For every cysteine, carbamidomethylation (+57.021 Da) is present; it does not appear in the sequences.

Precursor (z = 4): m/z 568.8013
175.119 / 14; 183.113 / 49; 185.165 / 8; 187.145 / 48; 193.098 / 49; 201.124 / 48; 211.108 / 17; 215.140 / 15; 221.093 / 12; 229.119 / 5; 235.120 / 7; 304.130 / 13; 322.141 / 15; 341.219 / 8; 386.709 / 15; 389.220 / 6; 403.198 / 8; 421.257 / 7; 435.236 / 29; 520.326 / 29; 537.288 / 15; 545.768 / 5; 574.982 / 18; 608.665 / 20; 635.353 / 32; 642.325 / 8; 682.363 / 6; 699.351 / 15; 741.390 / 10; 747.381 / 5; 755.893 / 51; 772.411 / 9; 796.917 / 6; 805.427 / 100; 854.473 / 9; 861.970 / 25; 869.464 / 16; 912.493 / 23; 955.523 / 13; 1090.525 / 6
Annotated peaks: y1 (175.119), y3 (421.257), y4 (520.326), y5 (635.353), y6 (772.411), y6 2+ (386.709), y7 (869.464), y7 2+ (435.236), y10 2+ (642.325), y11 2+ (699.351), y12 2+ (755.893), y13 2+ (805.427), y13 3+ (537.288), y14 2+ (861.970), y14 3+ (574.982), y15 2+ (912.493), y15 3+ (608.665), b2 (229.119), y12-NH3 2+ (747.381), y13-NH3 2+ (796.917), b2-H2O (211.108), a2 (201.124), int. TI-CO (187.145), int. GY-CO (193.098), int. TI (215.140), int. GY (221.093), int. PH (235.120), int. GYT-H2O (304.130), int. GYT (322.141)
Peptide candidates:
1. EVGYTIVLNREEPHDVVFR (confidence 0.99)
Modified residues: none; Chemical formula: C102H158N28O31; Calculated mass: 2271.1648 Da; Mass error: +5.0 ppm; Share of listed intensity explained: 84%; Backbone bonds with an ion: 13 of 18; Protein's organism: Candidatus Nitrospira; Observed mass: 2271.176 Da; Stretches of unproven order: E1-V2, G3-Y4, R10-E12, V17-F18

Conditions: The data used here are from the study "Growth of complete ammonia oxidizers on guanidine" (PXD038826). Organism of origin: Candidatus Nitrospira inopinata. The protease used was trypsin. Setup: Q Exactive HF, HCD.